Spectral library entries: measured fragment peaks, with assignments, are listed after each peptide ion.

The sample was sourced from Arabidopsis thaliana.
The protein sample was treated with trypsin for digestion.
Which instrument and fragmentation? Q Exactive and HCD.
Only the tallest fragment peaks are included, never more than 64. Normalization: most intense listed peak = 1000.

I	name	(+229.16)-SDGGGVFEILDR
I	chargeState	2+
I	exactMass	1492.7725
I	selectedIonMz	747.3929
m/e	rel. int.	label
110.070	34
116.069	46
120.081	189	Imm-F
136.074	41
158.055	39
158.091	81	y1-NH3
173.445	114
173.465	62
175.119	1000	y1
176.158	33
188.159	45
230.170	404	intact tag
248.180	58
273.119	129	y2-NH3
277.117	102	FE internal
289.206	73	a1
290.143	57	y2
317.200	142	b1
335.212	40
351.683	36
360.241	37
376.273	85
386.202	79	y3-NH3
403.229	68	y3
432.163	33
432.228	442	b2
489.250	36	b3
516.313	256	y4
546.266	56	b4
603.292	199	b5
604.288	42
645.351	37	y5
674.366	165	a6
702.361	588	b6
726.380	50
732.402	37
738.389	150	precursor-H2O++
738.885	154	precursor-NH3++
750.420	32
758.415	32
792.422	70	y6
846.445	37
849.430	301	b7
948.510	47	y8
950.480	99	a8
960.467	38	b8-H2O
977.469	50
978.471	805	b8
1005.523	62	y9
1045.523	32	y10-NH3
1049.441	47
1062.556	723	y10
1090.542	37
1091.557	274	b9
1177.592	139	y11
1204.636	51	b10
1205.614	42
1264.613	166
1318.630	82
1319.659	395	b11
1321.647	82
1335.654	230
1336.648	596
1337.654	629
Confidence: 99%

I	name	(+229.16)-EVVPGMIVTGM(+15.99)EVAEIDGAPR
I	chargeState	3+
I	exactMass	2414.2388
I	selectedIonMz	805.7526
m/e	rel. int.	label
104.052	43	Imm-M
155.081	23	PG internal
173.458	72
175.118	49	y1
201.123	39	VT internal
205.063	56	GM(+15.99) internal
230.170	46	intact tag
240.134	25
255.145	139	y2-NH3
272.171	173	y2
277.086	55	M(+15.99)E internal
286.121	46	PGM internal
306.111	48	TGM(+15.99) internal
334.107	78	GM(+15.99)E internal
343.206	35	y3
356.216	33
359.212	64	b1
376.153	25	M(+15.99)EV internal
376.276	30
399.204	46	PGMI internal
400.230	458	y4
421.738	45
430.284	30	a2
435.154	68	TGM(+15.99)E internal
458.280	223	b2
478.276	73
506.229	24
515.257	139	y5
527.812	35
529.357	57	a3
534.220	35
556.346	36
557.349	715	b3
578.333	42
597.840	46
628.342	160	y6
711.423	515	b5
748.420	37
757.382	204	y7
800.406	49
814.469	147	a6
816.464	30
828.421	473	y8
841.464	26
842.464	1000	b6
927.489	276	y9
954.555	23
955.547	469	b7
1008.530	23
1038.524	44	y10-H2O
1054.620	185	b8
1056.531	182	y10
1079.508	23
1139.571	65	y11-CH4SO
1155.651	77
1169.566	24
1196.591	179	y12-CH4SO
1203.574	39	y11
1260.595	75	y12
1261.583	49
1297.635	234	y13-CH4SO
1361.635	91	y13
1396.705	68	y14-CH4SO
1461.693	28
Confidence: 99%

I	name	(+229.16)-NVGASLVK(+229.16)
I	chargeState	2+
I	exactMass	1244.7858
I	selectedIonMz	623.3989
m/e	rel. int.	label
173.149	43
173.451	42
175.156	53
176.159	60
186.153	35
188.160	62
229.166	35
230.170	892	intact tag
245.077	28
247.197	34
273.212	41
316.218	157	a1
329.188	28
341.145	46
343.209	39
344.213	850	b1
375.271	29
376.275	772	y1
386.707	27
415.286	336	a2
432.266	159
443.281	412	b2
475.344	329	y2
500.303	260	b3
536.306	305
543.345	111	a4
571.340	294	b4
588.429	180	y3
590.854	44
608.396	29
614.396	171	precursor-H2O++
614.890	502	precursor-NH3++
630.374	58	a5
631.363	34
640.364	46	b5-H2O
646.390	27
649.392	77
657.370	81
658.373	402	b5
675.461	321	y4
736.421	68
743.461	75	a6
746.495	166	y5
753.447	108	b6-H2O
771.457	406	b6
772.417	234
773.404	83
802.519	36
803.519	752	y6
813.502	29
842.526	32	a7
870.525	357	b7
888.539	80
902.587	314	y7
912.566	43
980.491	29
986.496	38
999.599	33
1016.630	241
1070.643	77
1071.646	113
1087.667	428
1088.669	1000
1184.563	34
Confidence: 99%